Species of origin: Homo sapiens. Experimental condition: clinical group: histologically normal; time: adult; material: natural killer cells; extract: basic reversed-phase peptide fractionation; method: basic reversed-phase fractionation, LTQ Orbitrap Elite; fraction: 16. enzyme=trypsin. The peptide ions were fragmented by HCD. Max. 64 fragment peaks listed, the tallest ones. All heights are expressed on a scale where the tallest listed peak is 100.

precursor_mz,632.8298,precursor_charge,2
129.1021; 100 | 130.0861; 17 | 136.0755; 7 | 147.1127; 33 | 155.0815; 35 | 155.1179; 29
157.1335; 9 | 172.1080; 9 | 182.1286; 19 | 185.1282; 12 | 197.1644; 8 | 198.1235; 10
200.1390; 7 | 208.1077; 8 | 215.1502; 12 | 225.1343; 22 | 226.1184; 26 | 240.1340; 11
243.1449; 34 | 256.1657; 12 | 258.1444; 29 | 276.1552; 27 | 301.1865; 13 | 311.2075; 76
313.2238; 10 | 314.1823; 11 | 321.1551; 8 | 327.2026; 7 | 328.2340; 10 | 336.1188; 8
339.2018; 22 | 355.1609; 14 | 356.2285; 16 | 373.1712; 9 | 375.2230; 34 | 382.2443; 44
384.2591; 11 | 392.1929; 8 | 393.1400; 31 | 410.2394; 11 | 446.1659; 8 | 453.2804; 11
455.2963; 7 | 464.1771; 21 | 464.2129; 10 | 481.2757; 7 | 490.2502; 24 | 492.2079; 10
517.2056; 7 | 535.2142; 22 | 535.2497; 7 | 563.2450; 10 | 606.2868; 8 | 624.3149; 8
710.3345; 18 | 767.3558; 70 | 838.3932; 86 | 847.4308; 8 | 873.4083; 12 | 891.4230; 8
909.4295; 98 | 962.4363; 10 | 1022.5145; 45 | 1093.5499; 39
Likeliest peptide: [+43.0058]-KALAAGGYDVEK [almost certain]
Molecular formula: C55H89N15O19; Error: -0.7 ppm; Cleavages seen: 10 of 11; Source protein: Histone H1.5 (H1-5, P16401); Precursor neutral mass: 1263.645 Da
Marked peaks:
| m/z | ion |
|---|---|
| 147.1127 | y1 |
| 276.1552 | y2 |
| 375.2230 | y3 |
| 490.2502 | y4 |
| 710.3345 | y6 |
| 767.3558 | y7 |
| 838.3932 | y8 |
| 909.4295 | y9 |
| 1022.5145 | y10 |
| 1093.5499 | y11 |
| 172.1080 | b1 |
| 243.1449 | b2 |
| 356.2285 | b3 |
| 129.1021 | y1-H2O |
| 130.0861 | y1-NH3 |
| 258.1444 | y2-H2O |
| 891.4230 | y9-H2O |
| 225.1343 | b2-H2O |
| 226.1184 | b2-NH3 |
| 339.2018 | b3-NH3 |
| 410.2394 | b4-NH3 |
| 481.2757 | b5-NH3 |
| 873.4083 | b9-NH3 |
| 215.1502 | a2 |
| 328.2340 | a3 |
| 624.3149 | precursor-NH3++ |
| 157.1335 | AL-CO internal |
| 185.1282 | AL internal |
| 256.1657 | ALA internal |
| 327.2026 | ALAA internal |
| 336.1188 | GYD internal |
| 393.1400 | GGYD internal |
| 136.0755 | imm. Y |